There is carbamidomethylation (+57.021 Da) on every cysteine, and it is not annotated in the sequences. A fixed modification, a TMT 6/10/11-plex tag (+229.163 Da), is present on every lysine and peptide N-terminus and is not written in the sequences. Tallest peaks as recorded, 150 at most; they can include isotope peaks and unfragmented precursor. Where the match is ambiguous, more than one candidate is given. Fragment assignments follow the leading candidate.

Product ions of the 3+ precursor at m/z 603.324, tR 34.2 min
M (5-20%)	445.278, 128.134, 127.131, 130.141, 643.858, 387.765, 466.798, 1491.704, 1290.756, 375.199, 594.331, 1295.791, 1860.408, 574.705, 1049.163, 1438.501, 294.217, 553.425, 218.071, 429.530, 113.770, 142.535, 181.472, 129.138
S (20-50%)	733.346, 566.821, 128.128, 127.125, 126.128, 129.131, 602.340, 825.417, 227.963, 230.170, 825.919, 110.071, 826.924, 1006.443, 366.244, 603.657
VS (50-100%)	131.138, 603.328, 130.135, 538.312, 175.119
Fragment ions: {"175.119": "y1 +R", "375.199": "y3 +AE", "733.346": "y7", "1006.443": "y10 +SAD", "294.217": "b1^2 +K", "366.244": "b3^2 +GS", "445.278": "b5^2 +AS", "538.312": "b7^2 +AD", "566.821": "b8^2 +G", "643.858": "b10-H2O^2", "230.170": "intact tag", "126.128": "reporter ion", "127.125": "reporter ion", "127.131": "reporter ion", "128.128": "reporter ion", "128.134": "reporter ion", "129.131": "reporter ion", "129.138": "reporter ion", "130.135": "reporter ion", "130.141": "reporter ion", "131.138": "reporter ion"}
Candidates:
1. KGSASADGATEAER [secure, 99%]
Modifications: only the fixed ones; Elemental formula: C68[13C]8H128N20[15N]2O28; Calculated monoisotopic mass: 1806.9477 Da; Matched intensity: 62%; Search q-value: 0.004; Precursor neutral mass: 1806.950 Da

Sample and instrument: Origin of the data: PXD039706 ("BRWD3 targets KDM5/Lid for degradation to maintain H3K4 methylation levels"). Sample organism: Drosophila melanogaster. Protein digestion was performed with trypsin. The fragmentation method was HCD, and the measurements were made on Orbitrap Fusion.